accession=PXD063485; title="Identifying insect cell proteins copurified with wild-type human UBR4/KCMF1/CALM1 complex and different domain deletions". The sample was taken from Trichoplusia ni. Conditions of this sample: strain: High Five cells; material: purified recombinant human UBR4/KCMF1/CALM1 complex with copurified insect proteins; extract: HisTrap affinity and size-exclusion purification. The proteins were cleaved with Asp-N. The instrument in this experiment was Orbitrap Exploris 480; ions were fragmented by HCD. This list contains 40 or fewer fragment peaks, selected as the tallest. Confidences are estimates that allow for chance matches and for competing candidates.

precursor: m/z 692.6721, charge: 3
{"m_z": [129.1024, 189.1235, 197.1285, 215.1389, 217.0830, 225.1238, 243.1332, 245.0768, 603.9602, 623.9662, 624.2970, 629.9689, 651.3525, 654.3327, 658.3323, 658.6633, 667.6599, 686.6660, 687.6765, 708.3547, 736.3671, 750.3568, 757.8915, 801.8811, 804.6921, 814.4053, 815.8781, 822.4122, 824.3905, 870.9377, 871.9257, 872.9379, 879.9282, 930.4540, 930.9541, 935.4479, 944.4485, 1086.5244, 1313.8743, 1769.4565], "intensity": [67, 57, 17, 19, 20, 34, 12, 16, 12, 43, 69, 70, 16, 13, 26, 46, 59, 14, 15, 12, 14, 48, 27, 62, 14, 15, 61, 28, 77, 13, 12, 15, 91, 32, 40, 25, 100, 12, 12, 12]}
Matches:
* DEVDRLQTEREQMKELG (probable)
PTMs: none
Elemental formula: C84H142N26O33S
Precursor mass error: -0.4 ppm
Bonds covered: 6 of 16
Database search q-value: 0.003
Neutral mass: 2074.994 Da
Residues whose order the peaks leave open: V3-Q12, L16-G17
Annotation: 189.1235 = y2 | 217.0830 = a2 | 245.0768 = b2 | 654.3327 = y16^3+ | 686.6660 = precursor-H2O^3+ | 750.3568 = b12^2+ | 815.8781 = b13^2+ | 879.9282 = b14^2+ | 935.4479 = b15-H2O^2+ | 944.4485 = b15^2+